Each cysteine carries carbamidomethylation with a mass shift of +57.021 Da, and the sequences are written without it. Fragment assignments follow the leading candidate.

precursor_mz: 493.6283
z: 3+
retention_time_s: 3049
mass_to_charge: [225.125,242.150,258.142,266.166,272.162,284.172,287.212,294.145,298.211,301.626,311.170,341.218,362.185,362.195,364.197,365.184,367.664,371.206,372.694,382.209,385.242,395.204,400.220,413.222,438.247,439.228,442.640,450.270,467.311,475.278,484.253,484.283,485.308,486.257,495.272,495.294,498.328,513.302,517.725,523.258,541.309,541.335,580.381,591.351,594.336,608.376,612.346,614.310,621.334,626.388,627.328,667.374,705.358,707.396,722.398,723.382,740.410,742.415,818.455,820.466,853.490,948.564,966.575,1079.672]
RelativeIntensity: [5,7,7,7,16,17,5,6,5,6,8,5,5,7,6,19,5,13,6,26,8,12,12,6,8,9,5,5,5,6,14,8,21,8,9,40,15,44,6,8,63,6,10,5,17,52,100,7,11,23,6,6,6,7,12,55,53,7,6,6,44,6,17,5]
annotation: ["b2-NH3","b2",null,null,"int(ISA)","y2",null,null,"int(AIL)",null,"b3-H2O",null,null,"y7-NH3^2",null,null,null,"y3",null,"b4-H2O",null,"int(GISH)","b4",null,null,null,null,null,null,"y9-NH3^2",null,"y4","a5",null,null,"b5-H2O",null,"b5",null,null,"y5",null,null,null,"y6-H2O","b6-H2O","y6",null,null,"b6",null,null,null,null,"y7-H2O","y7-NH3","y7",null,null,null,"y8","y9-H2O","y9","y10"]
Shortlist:
#1 QISAILIQAGISHK (confident, 99%)
Modifications: none
Chemical formula: C66H115N19O19
Precursor mass error: +1.0 ppm
Bond coverage: 10 of 13
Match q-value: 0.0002
Measured neutral mass: 1477.863 Da
Residues the ladder does not order: Q1-I2, S3-A4, H13-K14

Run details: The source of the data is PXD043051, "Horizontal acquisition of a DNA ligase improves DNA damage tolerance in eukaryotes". The sample under study is from Adineta vaga. The sample: material: whole animal soluble protein extract. Protease for the digest: trypsin. Instrument: timsTOF Pro.